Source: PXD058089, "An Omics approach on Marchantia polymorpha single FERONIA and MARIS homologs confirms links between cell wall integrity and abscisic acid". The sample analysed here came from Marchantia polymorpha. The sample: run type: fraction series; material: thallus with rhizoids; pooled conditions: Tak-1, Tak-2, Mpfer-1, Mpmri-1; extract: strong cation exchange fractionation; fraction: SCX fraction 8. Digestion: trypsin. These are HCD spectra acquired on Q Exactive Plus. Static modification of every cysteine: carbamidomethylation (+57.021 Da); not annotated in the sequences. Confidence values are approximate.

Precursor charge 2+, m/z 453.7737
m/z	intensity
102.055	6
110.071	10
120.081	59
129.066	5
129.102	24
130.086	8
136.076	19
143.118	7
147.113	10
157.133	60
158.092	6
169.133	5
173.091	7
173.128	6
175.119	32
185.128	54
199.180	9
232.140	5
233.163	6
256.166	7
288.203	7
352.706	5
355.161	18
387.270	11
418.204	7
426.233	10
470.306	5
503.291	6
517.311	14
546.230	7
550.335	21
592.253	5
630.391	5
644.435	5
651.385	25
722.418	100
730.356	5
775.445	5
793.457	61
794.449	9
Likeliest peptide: IAATYVLR
Certainty: 99%
PTMs: none
Molecular formula: C42H71N11O11
Explained intensity: 62%
Backbone bonds with an ion: 7 of 7
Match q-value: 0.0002
Residues whose order the peaks leave open: none
Fragment matches: y6+ at 722.418, y7+ at 793.457, a2+ at 157.133, b2+ at 185.128, y1+ at 175.119, y5+ at 651.385, y4+ at 550.335, imm. Y at 136.076, y3+ at 387.270, y2+ at 288.203, internal-AT at 173.091, b3+ at 256.166, y1-NH3+ at 158.092, y6-H2O++ at 352.706, y7-H2O+ at 775.445